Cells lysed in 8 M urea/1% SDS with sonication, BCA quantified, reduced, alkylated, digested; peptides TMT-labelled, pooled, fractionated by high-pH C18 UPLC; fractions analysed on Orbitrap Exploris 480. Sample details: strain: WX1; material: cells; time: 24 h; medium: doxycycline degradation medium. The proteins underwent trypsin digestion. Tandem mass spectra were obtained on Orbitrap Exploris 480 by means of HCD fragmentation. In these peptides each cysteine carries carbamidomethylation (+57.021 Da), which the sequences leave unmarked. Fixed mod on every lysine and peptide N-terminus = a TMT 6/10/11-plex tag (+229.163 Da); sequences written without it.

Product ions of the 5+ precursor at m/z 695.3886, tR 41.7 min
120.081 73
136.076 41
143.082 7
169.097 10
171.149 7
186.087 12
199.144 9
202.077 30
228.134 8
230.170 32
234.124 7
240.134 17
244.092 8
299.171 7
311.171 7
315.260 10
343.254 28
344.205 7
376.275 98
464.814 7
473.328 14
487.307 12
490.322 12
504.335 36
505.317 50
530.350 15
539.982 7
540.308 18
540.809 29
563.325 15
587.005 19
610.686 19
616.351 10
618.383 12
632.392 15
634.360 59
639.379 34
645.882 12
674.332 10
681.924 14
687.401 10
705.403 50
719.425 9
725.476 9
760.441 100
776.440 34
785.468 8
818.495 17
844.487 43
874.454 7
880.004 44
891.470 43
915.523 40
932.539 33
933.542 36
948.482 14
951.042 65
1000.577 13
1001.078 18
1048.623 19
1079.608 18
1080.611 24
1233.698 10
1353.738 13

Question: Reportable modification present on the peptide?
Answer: The answer is no.

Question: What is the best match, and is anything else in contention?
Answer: ILKDEYGIEPAAAAVVVAAGGAGDAAEEK
Probability: 99%

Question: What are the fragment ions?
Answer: [(136.076, "Imm-Y"), (143.082, "internal AA"), (169.097, "internal PA"), (171.149, "internal VV-CO"), (186.087, "internal AGG"), (199.144, "internal VV"), (230.170, "tag ion"), (240.134, "internal PAA"), (244.092, "internal AGD"), (299.171, "internal VAAG"), (311.171, "internal PAAA"), (315.260, "a1"), (343.254, "b1"), (376.275, "y1"), (464.814, "b4++"), (487.307, "y2-H2O"), (505.317, "y2"), (616.351, "y3-H2O"), (634.360, "y3"), (639.379, "b7++"), (705.403, "y4"), (760.441, "b9++"), (776.440, "y5"), (844.487, "b11++"), (880.004, "b12++"), (915.523, "b13++"), (948.482, "y7"), (951.042, "b14++"), (1000.577, "b15++"), (1001.078, "b15++ 13C")]

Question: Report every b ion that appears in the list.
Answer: b1, b4, b7, b9, b11, b12, b13, b14 and b15.

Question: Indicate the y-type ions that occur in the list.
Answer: y1, y2, y3, y4, y5 and y7.

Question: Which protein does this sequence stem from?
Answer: Large ribosomal subunit protein bL12 (rplL, A0A411DIF4, Chryseobacterium indologenes), residues 25 to 53.

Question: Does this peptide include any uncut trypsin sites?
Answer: 1, namely after K3.